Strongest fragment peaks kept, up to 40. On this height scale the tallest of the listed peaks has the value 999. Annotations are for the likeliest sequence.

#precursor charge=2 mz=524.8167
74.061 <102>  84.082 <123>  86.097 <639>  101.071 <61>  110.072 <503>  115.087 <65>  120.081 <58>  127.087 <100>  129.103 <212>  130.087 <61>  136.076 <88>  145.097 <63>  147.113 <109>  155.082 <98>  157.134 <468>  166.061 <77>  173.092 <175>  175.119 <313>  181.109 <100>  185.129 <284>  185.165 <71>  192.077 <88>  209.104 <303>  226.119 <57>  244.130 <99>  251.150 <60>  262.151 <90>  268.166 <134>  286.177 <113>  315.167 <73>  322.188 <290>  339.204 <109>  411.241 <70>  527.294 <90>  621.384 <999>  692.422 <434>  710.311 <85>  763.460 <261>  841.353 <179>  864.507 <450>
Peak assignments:
  175.119 y1 +R
  621.384 y5
  692.422 y6 +A
  763.460 y7 +A
  864.507 y8 +T
  185.129 b2 +AL
  286.177 b3 +T
  268.166 b3-H2O
  339.204 b4-H2O
  157.134 a2
  145.097 int TA-CO
  155.082 int TA-H2O
  173.092 int TA
  226.119 int TAA-H2O
  244.130 int TAA
  251.150 int LH
  74.061 immonium T
  86.097 immonium L/I
  110.072 immonium H
Interpretation: ALTAAPLHVR
Match probability: 99%
Mods: none
Elemental formula: C47H81N15O12
Monoisotopic mass: 1047.6189 Da
Share of listed intensity explained: 69%
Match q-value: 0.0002
Precursor neutral mass: 1047.619 Da
Residues the ladder does not order: A1-L2, P6-V9

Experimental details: Sample source (organism): Streptomyces rimosus subsp. rimosus. enzyme=trypsin. Instrument | Q Exactive HF. Where isotope peaks gave a fragment's charge, it was converted to its singly charged m/z.